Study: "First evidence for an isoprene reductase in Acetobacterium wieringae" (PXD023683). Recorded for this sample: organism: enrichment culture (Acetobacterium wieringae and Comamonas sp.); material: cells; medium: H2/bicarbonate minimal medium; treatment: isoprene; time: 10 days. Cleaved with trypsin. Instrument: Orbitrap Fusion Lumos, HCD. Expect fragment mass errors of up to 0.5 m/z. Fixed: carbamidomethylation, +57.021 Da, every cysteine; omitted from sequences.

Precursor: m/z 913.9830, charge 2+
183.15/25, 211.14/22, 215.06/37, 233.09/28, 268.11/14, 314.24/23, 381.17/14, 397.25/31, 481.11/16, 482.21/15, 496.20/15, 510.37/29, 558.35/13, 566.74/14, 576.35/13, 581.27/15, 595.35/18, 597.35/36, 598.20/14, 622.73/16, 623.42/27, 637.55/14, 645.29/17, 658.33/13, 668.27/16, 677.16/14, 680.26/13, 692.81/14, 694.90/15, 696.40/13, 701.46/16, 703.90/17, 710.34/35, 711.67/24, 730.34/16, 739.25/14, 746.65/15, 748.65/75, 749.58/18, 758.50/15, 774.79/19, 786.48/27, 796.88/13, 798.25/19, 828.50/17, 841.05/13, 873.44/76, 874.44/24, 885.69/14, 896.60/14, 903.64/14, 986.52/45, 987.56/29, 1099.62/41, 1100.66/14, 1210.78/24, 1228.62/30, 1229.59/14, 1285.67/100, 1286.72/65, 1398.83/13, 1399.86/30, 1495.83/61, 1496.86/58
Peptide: MTVPLGELIYITDAYK [99%]
Formula: C85H135N17O25S
Precursor mass error: -1.2 ppm
Share of listed intensity explained: 54%
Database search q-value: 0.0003
Neutral mass: 1825.951 Da
Annotated peaks:
  215.06 b2-H2O
  233.09 b2
  314.24 b3-H2O
  381.17 y3
  496.20 y4
  581.27 b6-H2O
  597.35 y5
  598.20 y5 M+1
  710.34 y6
  748.65 y13^2+
  873.44 y7
  874.44 y7 M+1
  986.52 y8
  987.56 y8 M+1
  1099.62 y9
  1100.66 y9 M+1
  1228.62 y10
  1229.59 y10 M+1
  1285.67 y11
  1286.72 y11 M+1
  1398.83 y12
  1495.83 y13
  1496.86 y13 M+1